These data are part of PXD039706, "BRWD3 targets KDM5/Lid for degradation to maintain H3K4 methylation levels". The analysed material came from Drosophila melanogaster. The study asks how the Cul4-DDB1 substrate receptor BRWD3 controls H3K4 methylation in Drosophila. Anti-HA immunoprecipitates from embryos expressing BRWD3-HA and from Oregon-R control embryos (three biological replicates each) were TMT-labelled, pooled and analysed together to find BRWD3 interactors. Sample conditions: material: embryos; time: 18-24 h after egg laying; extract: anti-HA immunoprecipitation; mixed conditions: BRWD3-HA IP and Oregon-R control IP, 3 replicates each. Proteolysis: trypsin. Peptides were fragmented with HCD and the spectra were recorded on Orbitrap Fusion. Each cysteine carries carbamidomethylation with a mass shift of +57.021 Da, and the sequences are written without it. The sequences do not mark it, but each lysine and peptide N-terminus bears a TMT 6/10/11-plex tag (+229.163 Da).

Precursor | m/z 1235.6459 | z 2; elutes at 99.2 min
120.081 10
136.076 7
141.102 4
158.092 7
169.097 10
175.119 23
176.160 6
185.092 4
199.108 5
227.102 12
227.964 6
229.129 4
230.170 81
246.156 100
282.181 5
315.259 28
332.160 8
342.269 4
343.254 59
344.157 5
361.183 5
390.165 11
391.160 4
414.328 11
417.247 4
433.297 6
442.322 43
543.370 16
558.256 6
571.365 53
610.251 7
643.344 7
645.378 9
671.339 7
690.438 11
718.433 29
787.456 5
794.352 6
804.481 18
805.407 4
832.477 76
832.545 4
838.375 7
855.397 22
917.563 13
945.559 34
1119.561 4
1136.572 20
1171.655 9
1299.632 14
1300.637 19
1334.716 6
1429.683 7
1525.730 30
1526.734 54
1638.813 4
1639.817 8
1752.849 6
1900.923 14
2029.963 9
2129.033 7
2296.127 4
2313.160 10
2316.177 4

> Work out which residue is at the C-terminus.
R, that is, arginine.

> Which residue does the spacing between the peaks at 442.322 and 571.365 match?
With a residue mass of 129.043, glutamate (E) matches the gap of 129.043.

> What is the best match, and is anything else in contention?
LVEFNLPEYPALPSFYDAR
Estimated confidence: almost certain, 99%
Competing matches: none in contention

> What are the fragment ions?
120.081 -> Imm-F | 136.076 -> Imm-Y | 141.102 -> internal PA-CO | 158.092 -> y1-NH3 | 169.097 -> internal PA | 175.119 -> y1 | 185.092 -> internal PS | 199.108 -> internal PE-CO | 227.102 -> internal PE | 229.129 -> y2-NH3 | 230.170 -> tag ion | 246.156 -> y2 | 282.181 -> internal PAL | 315.259 -> a1 | 332.160 -> internal YPA | 343.254 -> b1 | 344.157 -> y3-NH3 | 361.183 -> y3 | 390.165 -> internal PEY | 391.160 -> internal EFN | 414.328 -> a2 | 442.322 -> b2 | 543.370 -> a3 | 558.256 -> internal PEYPA | 571.365 -> b3 | 610.251 -> internal PSFYD | 671.339 -> internal PEYPAL | 690.438 -> a4 | 718.433 -> b4 | 804.481 -> a5 | 832.477 -> b5 | 838.375 -> y7-NH3 | 855.397 -> y7 | 917.563 -> a6 | 945.559 -> b6 | 1136.572 -> y10 | 1171.655 -> b8 | 1299.632 -> y11 | 1300.637 -> y11 13C | 1334.716 -> b9 | 1525.730 -> y13 | 1526.734 -> y13 13C | 1638.813 -> y14 | 1639.817 -> y14 13C | 1752.849 -> y15